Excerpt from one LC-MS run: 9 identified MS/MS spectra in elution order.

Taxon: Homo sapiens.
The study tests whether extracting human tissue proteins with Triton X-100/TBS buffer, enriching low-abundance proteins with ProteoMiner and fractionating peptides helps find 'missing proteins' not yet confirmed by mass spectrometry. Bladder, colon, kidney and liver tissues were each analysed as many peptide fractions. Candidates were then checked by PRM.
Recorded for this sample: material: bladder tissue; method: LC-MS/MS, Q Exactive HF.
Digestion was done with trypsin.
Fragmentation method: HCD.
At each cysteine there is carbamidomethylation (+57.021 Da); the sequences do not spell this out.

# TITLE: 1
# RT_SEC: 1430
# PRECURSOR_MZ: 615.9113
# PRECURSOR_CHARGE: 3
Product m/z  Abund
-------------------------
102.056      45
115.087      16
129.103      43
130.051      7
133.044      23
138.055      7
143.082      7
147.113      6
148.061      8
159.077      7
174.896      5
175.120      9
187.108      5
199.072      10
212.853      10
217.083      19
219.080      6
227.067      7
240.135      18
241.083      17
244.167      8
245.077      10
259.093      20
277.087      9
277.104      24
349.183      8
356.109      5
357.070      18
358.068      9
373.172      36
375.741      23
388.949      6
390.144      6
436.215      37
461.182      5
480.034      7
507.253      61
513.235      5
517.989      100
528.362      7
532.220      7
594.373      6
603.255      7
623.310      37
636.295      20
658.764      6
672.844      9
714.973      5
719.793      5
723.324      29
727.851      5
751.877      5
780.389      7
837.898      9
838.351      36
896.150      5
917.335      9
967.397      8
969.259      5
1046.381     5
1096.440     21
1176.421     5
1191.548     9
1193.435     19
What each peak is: 175.120: y1 +R, 349.183: y3 +SS, 436.215: y4 +S, 507.253: y5 +A, 636.295: y6 +E, 723.324: y7 +S, 838.351: y8 +D, 967.397: y9 +E, 1096.440: y10 +E, 143.082: b2 +AA, 390.144: b4 +CS, 461.182: b5 +A, 532.220: b6 +A, 603.255: b7 +A, 719.793: y14-18^2+, 115.087: a2, 102.056: imm. E, 133.044: imm. C(cam)
Best match: AACSAAAM[+15.9949]EEDSEASSSR (99%)
Mass error: -1.7 ppm
Intensity explained: 37%
From protein: Ubiquitin-protein ligase E3A (UBE3A, Q05086)

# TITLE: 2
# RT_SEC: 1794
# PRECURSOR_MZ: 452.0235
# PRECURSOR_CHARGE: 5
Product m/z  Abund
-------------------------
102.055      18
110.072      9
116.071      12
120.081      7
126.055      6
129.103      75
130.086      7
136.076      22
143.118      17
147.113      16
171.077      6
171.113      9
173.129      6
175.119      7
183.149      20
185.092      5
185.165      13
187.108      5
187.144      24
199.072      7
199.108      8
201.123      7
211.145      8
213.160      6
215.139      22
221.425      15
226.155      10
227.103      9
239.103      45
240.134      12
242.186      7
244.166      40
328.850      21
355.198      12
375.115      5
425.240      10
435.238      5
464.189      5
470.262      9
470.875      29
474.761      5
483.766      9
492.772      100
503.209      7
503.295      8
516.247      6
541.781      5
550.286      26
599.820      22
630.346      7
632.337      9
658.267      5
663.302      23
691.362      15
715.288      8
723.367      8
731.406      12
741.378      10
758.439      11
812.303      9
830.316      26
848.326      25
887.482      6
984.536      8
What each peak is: 147.113: y1 +K, 244.166: y2 +P, 187.108: y3^2+ +E, 630.346: y5 +EK, 758.439: y6 +K, 887.482: y7 +E, 984.536: y8 +P, 492.772: y8^2+, 328.850: y8^3+, 550.286: y9^2+ +D, 599.820: y10^2+ +V, 470.262: y12^3+ +PI, 848.326: b8, 129.103: y1-18, 130.086: y1-17, 226.155: y2-18, 355.198: y3-18, 435.238: y7-18^2+, 483.766: y8-18^2+, 199.072: b2-18, 658.267: b6-18, 715.288: b7-18, 830.316: b8-18, 464.189: b9-18^2+, 102.055: a1, 183.149: internal PI-28, 185.165: internal IV-28, 199.108: internal PE-28, 211.145: internal PI, 213.160: internal IV, 227.103: internal PE, 375.115: internal SDGD, 425.240: internal DPIV, 741.378: internal PEKEKE
Best match: ESEKSDGDPIVDPEKEKEPK (99%)
Mass error: +0.3 ppm
Intensity explained: 60%
From protein: SWI/SNF complex subunit SMARCC2 (SMARCC2, Q8TAQ2)

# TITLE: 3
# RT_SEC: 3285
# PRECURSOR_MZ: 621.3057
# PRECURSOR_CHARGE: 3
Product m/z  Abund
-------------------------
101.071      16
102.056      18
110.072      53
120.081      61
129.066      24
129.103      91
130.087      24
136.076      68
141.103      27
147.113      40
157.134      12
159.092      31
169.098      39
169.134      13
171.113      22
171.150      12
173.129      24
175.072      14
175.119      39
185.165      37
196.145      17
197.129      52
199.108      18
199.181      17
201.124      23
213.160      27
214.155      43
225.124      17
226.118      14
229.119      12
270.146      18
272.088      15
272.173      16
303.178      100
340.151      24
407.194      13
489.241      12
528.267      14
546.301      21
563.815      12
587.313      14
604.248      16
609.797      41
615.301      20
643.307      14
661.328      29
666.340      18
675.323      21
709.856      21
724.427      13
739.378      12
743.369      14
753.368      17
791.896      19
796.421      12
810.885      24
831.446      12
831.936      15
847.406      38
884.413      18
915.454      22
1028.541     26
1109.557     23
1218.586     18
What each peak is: 175.119: y1 +R, 303.178: y2 +Q, 546.301: y4 +KD, 661.328: y5 +D, 847.406: y6 +W, 1218.586: y10, 609.797: y10^2+, 666.340: y11^2+ +I, 709.856: y12^2+ +S, 753.368: y13^2+ +S, 810.885: y14^2+ +N[+0.9840], 225.124: b2-17, 340.151: b3-17, 884.413: b9-18, 101.071: a1, 214.155: a2, 615.301: p-18^3+, 159.092: imm. W
Best match: QIN[+0.9840]SSISGNLWDKDQR (95%)
Mass error: -0.7 ppm
Intensity explained: 33%
From protein: Di-N-acetylchitobiase (CTBS, Q01459)

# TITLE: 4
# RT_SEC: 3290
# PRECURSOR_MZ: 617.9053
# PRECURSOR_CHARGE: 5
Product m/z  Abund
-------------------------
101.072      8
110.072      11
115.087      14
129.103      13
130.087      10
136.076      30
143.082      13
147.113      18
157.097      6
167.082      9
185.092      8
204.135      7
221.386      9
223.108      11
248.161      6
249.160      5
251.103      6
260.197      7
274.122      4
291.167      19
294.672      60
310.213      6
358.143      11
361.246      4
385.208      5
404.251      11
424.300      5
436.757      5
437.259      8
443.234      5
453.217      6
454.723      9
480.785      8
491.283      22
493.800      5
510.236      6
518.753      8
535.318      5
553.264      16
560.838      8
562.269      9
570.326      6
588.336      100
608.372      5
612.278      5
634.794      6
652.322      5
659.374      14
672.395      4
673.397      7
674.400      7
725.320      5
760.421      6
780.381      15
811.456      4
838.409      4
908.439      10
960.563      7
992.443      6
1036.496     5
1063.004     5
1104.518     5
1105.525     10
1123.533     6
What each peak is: 147.113: y1 +K, 204.135: y2 +G, 291.167: y3 +S, 404.251: y4 +L, 491.283: y5 +S, 588.336: y6 +P, 294.672: y6^2+, 659.374: y7 +A, 760.421: y8 +T, 143.082: b2 +AA, 652.322: b6, 780.381: b7 +Q, 908.439: b8 +Q, 454.723: b8^2+, 1036.496: b9 +Q, 518.753: b9^2+, 1123.533: b10 +S, 562.269: b10^2+, 129.103: y1-18, 130.087: y1-17, 570.326: y6-18, 510.236: b9-17^2+, 1105.525: b10-18, 553.264: b10-18^2+, 634.794: b11-18^2+, 1104.518: b21-17^2+, 115.087: a2, 157.097: internal PS-28, 167.082: internal PS-18, 185.092: internal PS, 223.108: internal SY-28, 251.103: internal SY, 385.208: internal PSLS, 101.072: imm. Q, 110.072: imm. H, 136.076: imm. Y
Best match: AAVSHWQQQSYLDSGIHSGATTTAPSLSGK (90%)
Mass error: +0.0 ppm
Intensity explained: 75%
From protein: Catenin beta-1 (CTNNB1, P35222)

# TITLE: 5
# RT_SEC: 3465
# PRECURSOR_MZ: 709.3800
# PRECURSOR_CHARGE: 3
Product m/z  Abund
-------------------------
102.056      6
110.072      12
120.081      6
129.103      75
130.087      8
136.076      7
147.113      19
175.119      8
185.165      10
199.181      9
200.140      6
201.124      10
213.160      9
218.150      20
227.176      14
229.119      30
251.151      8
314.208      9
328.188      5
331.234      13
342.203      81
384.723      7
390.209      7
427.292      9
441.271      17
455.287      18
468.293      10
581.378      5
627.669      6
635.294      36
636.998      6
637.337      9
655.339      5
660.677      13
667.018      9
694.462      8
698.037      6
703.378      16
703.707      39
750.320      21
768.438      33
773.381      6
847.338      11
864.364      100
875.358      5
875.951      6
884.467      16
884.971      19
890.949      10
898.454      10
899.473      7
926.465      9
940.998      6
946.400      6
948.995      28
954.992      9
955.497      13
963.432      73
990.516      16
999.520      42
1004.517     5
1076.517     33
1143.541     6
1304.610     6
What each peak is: 147.113: y1 +K, 218.150: y2 +A, 331.234: y3 +L, 468.293: y4 +H, 581.378: y5 +L, 694.462: y6 +L, 884.467: y14^2+, 948.995: y15^2+ +E, 999.520: y16^2+ +T, 773.381: b12^2+, 898.454: b14^2+ +LH, 954.992: b15^2+ +L, 990.516: b16^2+ +A, 129.103: y1-18, 130.087: y1-17, 200.140: y2-18, 201.124: y2-17, 314.208: y3-17, 703.378: p-18^3+, 703.707: p-17^3+, 102.056: imm. E, 110.072: imm. H, 884.971: y14^2+ 13C, 955.497: b15^2+ 13C
Best match: KTEWSREEEEKLLHLAK (99%)
Mass error: +0.7 ppm
Intensity explained: 38%
From protein: Cell division cycle 5-like protein (CDC5L, Q99459)

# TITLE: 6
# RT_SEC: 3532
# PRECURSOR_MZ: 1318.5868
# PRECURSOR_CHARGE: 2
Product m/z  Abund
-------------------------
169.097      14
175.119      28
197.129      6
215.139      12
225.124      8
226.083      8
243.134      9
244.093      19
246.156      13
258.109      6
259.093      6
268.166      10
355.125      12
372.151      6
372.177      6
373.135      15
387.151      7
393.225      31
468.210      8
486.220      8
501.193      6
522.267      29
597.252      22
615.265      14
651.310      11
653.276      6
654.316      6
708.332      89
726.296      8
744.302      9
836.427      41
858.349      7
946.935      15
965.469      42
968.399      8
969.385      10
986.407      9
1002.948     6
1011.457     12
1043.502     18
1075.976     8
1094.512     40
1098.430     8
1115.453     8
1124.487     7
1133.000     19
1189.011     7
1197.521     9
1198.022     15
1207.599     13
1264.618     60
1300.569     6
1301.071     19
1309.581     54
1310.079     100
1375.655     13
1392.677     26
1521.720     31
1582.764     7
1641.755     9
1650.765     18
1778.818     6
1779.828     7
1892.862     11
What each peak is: 175.119: y1 +R, 246.156: y2 +A, 393.225: y3 +F, 522.267: y4 +E, 651.310: y5 +E, 708.332: y6 +G, 836.427: y7 +K, 965.469: y8 +E, 1094.512: y9 +E, 1207.599: y10 +L, 1264.618: y11 +G, 1392.677: y12 +Q, 1521.720: y13 +E, 1650.765: y14 +E, 1778.818: y15 +Q, 1892.862: y16 +N, 946.935: y16^2+, 1011.457: y17^2+ +E, 1075.976: y18^2+ +E, 1133.000: y19^2+ +N, 1197.521: y20^2+ +E, 243.134: b2 +EL, 372.177: b3 +E, 486.220: b4 +N, 615.265: b5 +E, 744.302: b6 +E, 858.349: b7 +N, 986.407: b8 +Q, 1115.453: b9 +E, 1375.655: y12-17, 1002.948: y17-17^2+, 1124.487: y19-17^2+, 1189.011: y20-17^2+, 225.124: b2-18, 468.210: b4-18, 597.252: b5-18, 726.296: b6-18, 968.399: b8-18, 969.385: b8-17, 1098.430: b9-17, 215.139: a2, 1309.581: p-18^2+, 1310.079: p-17^2+, 226.083: internal EN-18, 244.093: internal EN, 258.109: internal QE, 259.093: internal EE, 355.125: internal ENE-18, 372.151: internal ENQ, 373.135: internal ENE, 387.151: internal QEE, 501.193: internal EENQ, 1198.022: y20^2+ 13C, 1779.828: y15 13C
Best match: ELENEENQEEQGLEEKGEEFAR (99%)
Mass error: +2.6 ppm
Intensity explained: 91%
From protein: Protein NOXP20 (FAM114A1, Q8IWE2)

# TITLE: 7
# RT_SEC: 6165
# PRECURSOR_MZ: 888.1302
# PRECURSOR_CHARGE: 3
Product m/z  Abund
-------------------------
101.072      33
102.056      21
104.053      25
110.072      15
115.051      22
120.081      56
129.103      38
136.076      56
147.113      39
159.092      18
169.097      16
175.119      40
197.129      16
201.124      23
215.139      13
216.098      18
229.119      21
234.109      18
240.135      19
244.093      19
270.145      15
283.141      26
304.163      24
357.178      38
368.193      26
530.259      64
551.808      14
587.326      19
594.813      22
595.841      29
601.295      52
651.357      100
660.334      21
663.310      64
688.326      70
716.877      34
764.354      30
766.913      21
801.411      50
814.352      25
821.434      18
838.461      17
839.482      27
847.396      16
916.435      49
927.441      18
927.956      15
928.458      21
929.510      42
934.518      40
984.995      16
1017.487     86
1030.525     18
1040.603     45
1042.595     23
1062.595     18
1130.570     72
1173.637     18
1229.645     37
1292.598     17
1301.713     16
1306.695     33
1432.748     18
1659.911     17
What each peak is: 175.119: y1 +R, 304.163: y2 +E, 530.259: y4 +PE, 601.295: y5 +A, 688.326: y6 +S, 801.411: y7 +L, 916.435: y8 +D, 1017.487: y9 +T, 1130.570: y10 +I, 1229.645: y11 +V, 821.434: b8, 934.518: b9 +L, 551.808: b11^2+ +PA, 1173.637: b12 +A, 587.326: b12^2+, 1301.713: b13 +Q, 651.357: b13^2+, 1432.748: b14 +M, 716.877: b14^2+, 169.097: internal PA, 197.129: internal TL-18, 201.124: internal LS, 215.139: internal TL, 229.119: internal DL, 240.135: internal PAA, 368.193: internal PAAQ, 101.072: imm. Q, 102.056: imm. E, 104.053: imm. M, 110.072: imm. H
Best match: LPGALMHTLPAAQMVITDLSAPEER via the M+1 peak (90%)
Intensity explained: 53%
From protein: Solute carrier family 67 member A1 (SLC67A1, Q96BI1)

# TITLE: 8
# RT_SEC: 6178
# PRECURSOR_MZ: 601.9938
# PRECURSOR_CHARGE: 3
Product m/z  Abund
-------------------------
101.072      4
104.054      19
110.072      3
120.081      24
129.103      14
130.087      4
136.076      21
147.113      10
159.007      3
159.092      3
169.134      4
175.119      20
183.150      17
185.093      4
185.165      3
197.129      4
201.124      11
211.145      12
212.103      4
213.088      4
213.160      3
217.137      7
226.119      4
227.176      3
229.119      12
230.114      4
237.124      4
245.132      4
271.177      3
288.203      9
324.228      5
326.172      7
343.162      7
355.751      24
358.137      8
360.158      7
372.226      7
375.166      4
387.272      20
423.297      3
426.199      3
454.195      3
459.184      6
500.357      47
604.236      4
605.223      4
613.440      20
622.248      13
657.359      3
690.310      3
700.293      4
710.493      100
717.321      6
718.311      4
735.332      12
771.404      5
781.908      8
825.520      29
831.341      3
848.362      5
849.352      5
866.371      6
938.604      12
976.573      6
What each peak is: 175.119: y1 +R, 288.203: y2 +L, 387.272: y3 +V, 500.357: y4 +I, 613.440: y5 +L, 710.493: y6 +P, 355.751: y6^2+, 825.520: y7 +D, 938.604: y8 +I, 622.248: b5, 735.332: b6 +L, 866.371: b7 +M, 271.177: y2-17, 375.166: b3-18, 604.236: b5-18, 605.223: b5-17, 717.321: b6-18, 718.311: b6-17, 848.362: b7-18, 849.352: b7-17, 237.124: a2, 183.150: internal PL-28, 185.093: internal DP-28, 185.165: internal IV-28, 201.124: internal DL-28, 211.145: internal PL, 212.103: internal TQ-18, 213.088: internal DP, 213.160: internal IV, 217.137: internal LM-28, 227.176: internal LI, 229.119: internal DL, 230.114: internal TQ, 245.132: internal LM, 324.228: internal PLI, 326.172: internal IDP, 343.162: internal NDL, 358.137: internal QND, 360.158: internal DLM, 423.297: internal PLIV, 459.184: internal TQND, 101.072: imm. Q, 104.054: imm. M, 136.076: imm. Y
Best match: YTQNDLMIDPLIVLR (99%)
Mass error: -0.3 ppm
Intensity explained: 82%
From protein: Integrator complex subunit 2 (INTS2, Q9H0H0)

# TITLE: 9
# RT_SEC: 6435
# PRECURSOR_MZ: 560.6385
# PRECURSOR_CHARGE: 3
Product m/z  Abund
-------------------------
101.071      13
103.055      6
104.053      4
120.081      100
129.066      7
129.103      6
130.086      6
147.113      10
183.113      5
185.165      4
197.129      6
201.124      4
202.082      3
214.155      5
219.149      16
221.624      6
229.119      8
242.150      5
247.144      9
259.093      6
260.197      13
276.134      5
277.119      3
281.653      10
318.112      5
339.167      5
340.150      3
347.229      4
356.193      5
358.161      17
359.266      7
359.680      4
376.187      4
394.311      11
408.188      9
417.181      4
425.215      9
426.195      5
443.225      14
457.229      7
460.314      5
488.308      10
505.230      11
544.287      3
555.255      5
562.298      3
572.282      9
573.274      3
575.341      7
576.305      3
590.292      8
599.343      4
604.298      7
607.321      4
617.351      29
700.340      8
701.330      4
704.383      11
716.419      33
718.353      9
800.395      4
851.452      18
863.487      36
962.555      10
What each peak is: 147.113: y1 +K, 260.197: y2 +L, 359.266: y3 +V, 488.308: y4 +E, 617.351: y5 +E, 716.419: y6 +V, 863.487: y7 +F, 962.555: y8 +V, 242.150: b2 +QI, 356.193: b3 +N, 443.225: b4 +S, 590.292: b5 +F, 718.353: b6 +Q, 129.103: y1-18, 130.086: y1-17, 599.343: y5-18, 339.167: b3-17, 425.215: b4-18, 426.195: b4-17, 572.282: b5-18, 700.340: b6-18, 701.330: b6-17, 800.395: b7-17, 101.071: a1, 214.155: a2, 562.298: a5, 201.124: internal VE-28, 202.082: internal NS, 219.149: internal VF-28, 229.119: internal VE, 247.144: internal VF, 259.093: internal EE, 276.134: internal FQ, 340.150: internal VEE-18, 358.161: internal VEE, 376.187: internal FVE, 457.229: internal VEEV, 505.230: internal FVEE, 120.081: imm. F
Best match: QINSFQVFVEEVLK (99%)
Mass error: +0.4 ppm
Intensity explained: 75%
From protein: BTB/POZ domain-containing protein KCTD21 (KCTD21, Q4G0X4)